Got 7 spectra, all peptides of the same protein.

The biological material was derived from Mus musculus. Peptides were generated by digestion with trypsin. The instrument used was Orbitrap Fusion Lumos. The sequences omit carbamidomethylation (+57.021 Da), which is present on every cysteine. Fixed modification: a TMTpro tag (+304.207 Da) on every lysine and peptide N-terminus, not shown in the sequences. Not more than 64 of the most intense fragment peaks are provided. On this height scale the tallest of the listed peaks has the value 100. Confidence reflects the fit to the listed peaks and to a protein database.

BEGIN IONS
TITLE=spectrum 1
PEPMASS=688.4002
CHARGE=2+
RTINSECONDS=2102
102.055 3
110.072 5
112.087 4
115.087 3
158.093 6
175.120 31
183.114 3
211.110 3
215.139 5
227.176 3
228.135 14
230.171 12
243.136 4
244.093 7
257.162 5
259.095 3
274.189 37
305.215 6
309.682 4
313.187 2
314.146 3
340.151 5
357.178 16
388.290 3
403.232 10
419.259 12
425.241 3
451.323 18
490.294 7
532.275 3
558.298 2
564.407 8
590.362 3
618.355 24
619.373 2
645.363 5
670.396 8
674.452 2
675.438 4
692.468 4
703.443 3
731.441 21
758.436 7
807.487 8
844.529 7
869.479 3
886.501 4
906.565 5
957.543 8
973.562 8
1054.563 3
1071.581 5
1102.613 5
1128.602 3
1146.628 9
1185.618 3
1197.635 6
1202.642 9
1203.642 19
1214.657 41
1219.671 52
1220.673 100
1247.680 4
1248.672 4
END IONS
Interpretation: NAQLLEEVR (confident)
Labelled peaks:
175.120 → y(1)
274.189 → y(2)
403.232 → y(3)
532.275 → y(4)
645.363 → y(5)
758.436 → y(6)
886.501 → y(7)
957.543 → y(8)
419.259 → b(1)
490.294 → b(2)
618.355 → b(3)
731.441 → b(4)
844.529 → b(5)
973.562 → b(6)
1102.613 → b(7)
158.093 → y(1)-NH3
257.162 → y(2)-NH3
869.479 → y(7)-NH3
590.362 → a(3)
703.443 → a(4)
313.187 → int(AQL)
102.055 → imm. E
112.087 → imm. R-NH3
305.215 → whole tag

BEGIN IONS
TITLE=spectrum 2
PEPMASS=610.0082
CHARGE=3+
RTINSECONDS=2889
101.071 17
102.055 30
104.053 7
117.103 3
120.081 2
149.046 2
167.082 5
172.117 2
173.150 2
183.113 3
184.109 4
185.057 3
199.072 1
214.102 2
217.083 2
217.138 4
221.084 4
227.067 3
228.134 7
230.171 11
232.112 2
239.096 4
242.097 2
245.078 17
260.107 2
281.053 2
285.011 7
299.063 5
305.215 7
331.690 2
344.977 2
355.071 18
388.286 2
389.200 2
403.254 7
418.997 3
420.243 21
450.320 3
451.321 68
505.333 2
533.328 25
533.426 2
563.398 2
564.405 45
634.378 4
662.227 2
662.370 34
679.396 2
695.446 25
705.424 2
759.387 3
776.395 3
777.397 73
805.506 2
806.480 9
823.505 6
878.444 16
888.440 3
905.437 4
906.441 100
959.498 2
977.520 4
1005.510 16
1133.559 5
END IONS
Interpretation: DLEDEVQMLK (confident)
Labelled peaks:
451.321 → y(1)
564.405 → y(2)
695.446 → y(3)
823.505 → y(4)
420.243 → b(1)
533.328 → b(2)
662.370 → b(3)
777.397 → b(4)
906.441 → b(5)
1005.510 → b(6)
1133.559 → b(7)
806.480 → y(4)-NH3
759.387 → b(4)-H2O
505.333 → a(2)
634.378 → a(3)
878.444 → a(5)
977.520 → a(6)
217.083 → int(ED-CO)
227.067 → int(ED-H2O)
228.134 → int(VQ)
232.112 → int(QM-CO)
245.078 → int(ED)
260.107 → int(QM)
101.071 → imm. Q
102.055 → imm. E
104.053 → imm. M
305.215 → whole tag

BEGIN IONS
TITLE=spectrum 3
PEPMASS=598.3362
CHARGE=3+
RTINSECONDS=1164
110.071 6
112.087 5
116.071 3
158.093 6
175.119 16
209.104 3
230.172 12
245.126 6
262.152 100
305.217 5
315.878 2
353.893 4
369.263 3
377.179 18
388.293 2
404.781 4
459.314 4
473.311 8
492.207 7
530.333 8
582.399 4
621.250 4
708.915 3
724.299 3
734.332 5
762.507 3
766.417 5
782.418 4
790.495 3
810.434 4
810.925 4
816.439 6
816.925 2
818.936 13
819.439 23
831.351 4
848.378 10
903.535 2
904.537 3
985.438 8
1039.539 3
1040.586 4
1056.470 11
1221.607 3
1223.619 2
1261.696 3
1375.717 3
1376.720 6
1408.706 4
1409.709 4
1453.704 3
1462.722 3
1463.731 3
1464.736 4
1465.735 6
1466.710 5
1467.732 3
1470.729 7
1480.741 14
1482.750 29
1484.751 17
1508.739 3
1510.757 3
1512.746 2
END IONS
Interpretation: KAHNIEDDSR (confident)
Labelled peaks:
175.119 → y(1)
262.152 → y(2)
377.179 → y(3)
492.207 → y(4)
621.250 → y(5)
734.332 → y(6)
848.378 → y(7)
985.438 → y(8)
1056.470 → y(9)
369.263 → b(1)(2+)
404.781 → b(2)(2+)
473.311 → b(3)(2+)
530.333 → b(4)(2+)
708.915 → b(7)(2+)
766.417 → b(8)(2+)
158.093 → y(1)-NH3
245.126 → y(2)-NH3
831.351 → y(7)-NH3
209.104 → int(AH)
110.071 → imm. H
112.087 → imm. R-NH3
305.217 → whole tag

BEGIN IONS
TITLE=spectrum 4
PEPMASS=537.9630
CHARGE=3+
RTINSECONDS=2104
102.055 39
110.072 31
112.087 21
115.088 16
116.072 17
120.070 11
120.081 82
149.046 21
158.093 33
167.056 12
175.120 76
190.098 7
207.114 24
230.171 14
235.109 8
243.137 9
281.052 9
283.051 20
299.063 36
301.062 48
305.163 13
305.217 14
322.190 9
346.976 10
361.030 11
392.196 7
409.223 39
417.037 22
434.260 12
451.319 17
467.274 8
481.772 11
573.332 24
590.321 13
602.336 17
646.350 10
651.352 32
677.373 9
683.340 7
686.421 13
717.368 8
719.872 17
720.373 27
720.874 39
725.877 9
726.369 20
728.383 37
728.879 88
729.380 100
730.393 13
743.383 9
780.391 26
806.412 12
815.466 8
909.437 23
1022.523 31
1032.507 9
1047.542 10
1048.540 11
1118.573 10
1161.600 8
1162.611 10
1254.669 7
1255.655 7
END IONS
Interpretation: ERLEEIESFR (confident)
Labelled peaks:
175.120 → y(1)
322.190 → y(2)
409.223 → y(3)
651.352 → y(5)
780.391 → y(6)
909.437 → y(7)
1022.523 → y(8)
434.260 → b(1)
602.336 → b(7)(2+)
158.093 → y(1)-NH3
305.163 → y(2)-NH3
392.196 → y(3)-NH3
1161.600 → y(9)-NH3
573.332 → b(2)-NH3
686.421 → b(3)-NH3
815.466 → b(4)-NH3
102.055 → imm. E
112.087 → imm. R-NH3
120.081 → imm. F
305.217 → whole tag
1162.611 → y(9)-NH3 M+1

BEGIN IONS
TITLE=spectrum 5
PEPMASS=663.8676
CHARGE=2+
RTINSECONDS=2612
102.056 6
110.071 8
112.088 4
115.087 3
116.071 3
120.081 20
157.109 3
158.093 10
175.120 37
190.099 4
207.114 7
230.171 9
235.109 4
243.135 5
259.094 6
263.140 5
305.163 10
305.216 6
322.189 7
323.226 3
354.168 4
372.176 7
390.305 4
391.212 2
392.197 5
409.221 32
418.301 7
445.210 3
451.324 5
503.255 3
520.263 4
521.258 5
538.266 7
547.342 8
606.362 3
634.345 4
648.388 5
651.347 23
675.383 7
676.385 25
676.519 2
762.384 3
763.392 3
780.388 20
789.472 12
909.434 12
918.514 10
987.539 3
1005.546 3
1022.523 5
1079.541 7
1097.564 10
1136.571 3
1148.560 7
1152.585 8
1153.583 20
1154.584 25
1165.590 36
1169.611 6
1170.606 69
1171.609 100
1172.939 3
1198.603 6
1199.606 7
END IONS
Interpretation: LEEIESFR (confident)
Labelled peaks:
175.120 → y(1)
322.189 → y(2)
409.221 → y(3)
538.266 → y(4)
651.347 → y(5)
780.388 → y(6)
909.434 → y(7)
418.301 → b(1)
547.342 → b(2)
676.385 → b(3)
789.472 → b(4)
918.514 → b(5)
1005.546 → b(6)
157.109 → y(1)-H2O
158.093 → y(1)-NH3
305.163 → y(2)-NH3
391.212 → y(3)-H2O
392.197 → y(3)-NH3
762.384 → y(6)-H2O
987.539 → b(6)-H2O
390.305 → a(1)
648.388 → a(3)
354.168 → int(EEI-H2O)
372.176 → int(EEI)
102.056 → imm. E
112.088 → imm. R-NH3
120.081 → imm. F
305.216 → whole tag

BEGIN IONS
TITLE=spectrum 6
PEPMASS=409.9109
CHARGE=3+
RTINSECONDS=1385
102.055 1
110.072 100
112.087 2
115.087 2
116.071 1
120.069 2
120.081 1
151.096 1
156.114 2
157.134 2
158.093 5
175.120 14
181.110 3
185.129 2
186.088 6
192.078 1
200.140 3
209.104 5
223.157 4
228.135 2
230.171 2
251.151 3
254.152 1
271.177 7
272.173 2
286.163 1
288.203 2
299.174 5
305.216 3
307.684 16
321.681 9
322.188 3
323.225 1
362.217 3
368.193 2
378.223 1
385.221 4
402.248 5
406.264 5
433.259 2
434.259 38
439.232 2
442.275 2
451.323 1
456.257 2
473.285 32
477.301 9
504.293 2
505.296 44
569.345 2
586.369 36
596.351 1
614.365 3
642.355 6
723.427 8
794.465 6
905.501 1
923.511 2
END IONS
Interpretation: EAHLANLR (confident)
Labelled peaks:
175.120 → y(1)
288.203 → y(2)
402.248 → y(3)
473.285 → y(4)
586.369 → y(5)
723.427 → y(6)
362.217 → y(6)(2+)
794.465 → y(7)
434.259 → b(1)
505.296 → b(2)
642.355 → b(3)
321.681 → b(3)(2+)
378.223 → b(4)(2+)
158.093 → y(1)-NH3
271.177 → y(2)-NH3
385.221 → y(3)-NH3
456.257 → y(4)-NH3
569.345 → y(5)-NH3
406.264 → a(1)
477.301 → a(2)
614.365 → a(3)
157.134 → int(LA-CO)
181.110 → int(AH-CO)
185.129 → int(LA)
186.088 → int(AN)
200.140 → int(NL-CO)
209.104 → int(AH)
223.157 → int(HL-CO)
228.135 → int(NL)
251.151 → int(HL)
299.174 → int(LAN)
322.188 → int(AHL)
102.055 → imm. E
110.072 → imm. H
112.087 → imm. R-NH3
305.216 → whole tag

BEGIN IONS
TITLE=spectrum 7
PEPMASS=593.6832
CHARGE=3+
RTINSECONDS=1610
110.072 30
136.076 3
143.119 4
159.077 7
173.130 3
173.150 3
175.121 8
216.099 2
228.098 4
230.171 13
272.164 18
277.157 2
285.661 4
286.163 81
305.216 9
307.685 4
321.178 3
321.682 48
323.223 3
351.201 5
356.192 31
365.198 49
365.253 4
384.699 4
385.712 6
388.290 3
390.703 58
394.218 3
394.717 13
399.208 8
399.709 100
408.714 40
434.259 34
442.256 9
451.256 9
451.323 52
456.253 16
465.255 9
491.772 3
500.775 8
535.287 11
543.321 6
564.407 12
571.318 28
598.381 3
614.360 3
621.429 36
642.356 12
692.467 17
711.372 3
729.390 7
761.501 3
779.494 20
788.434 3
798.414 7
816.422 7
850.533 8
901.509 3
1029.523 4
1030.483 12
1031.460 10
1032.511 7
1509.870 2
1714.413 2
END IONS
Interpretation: EHASSLASAGLK (confident)
Labelled peaks:
451.323 → y(1)
564.407 → y(2)
621.429 → y(3)
692.467 → y(4)
779.494 → y(5)
850.533 → y(6)
434.259 → b(1)
571.318 → b(2)
286.163 → b(2)(2+)
642.356 → b(3)
321.682 → b(3)(2+)
729.390 → b(4)
365.198 → b(4)(2+)
816.422 → b(5)
408.714 → b(5)(2+)
465.255 → b(6)(2+)
500.775 → b(7)(2+)
277.157 → b(2)-H2O(2+)
711.372 → b(4)-H2O
356.192 → b(4)-H2O(2+)
798.414 → b(5)-H2O
399.709 → b(5)-H2O(2+)
456.253 → b(6)-H2O(2+)
491.772 → b(7)-H2O(2+)
535.287 → b(8)-H2O(2+)
543.321 → a(2)
614.360 → a(3)
159.077 → int(AS)
216.099 → int(SAG)
272.164 → int(SLA)
110.072 → imm. H
305.216 → whole tag

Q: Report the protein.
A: ERC protein 2 (Erc2, Q6PH08).

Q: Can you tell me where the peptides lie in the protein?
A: DLEDEVQMLK (396-405), ERLEEIESFR (610-619), LEEIESFR (612-619), EHASSLASAGLK (648-659), KAHNIEDDSR (687-696), NAQLLEEVR (779-787), EAHLANLR (834-841).

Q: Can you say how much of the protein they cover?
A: That is 59 of 957 residues, so 6%.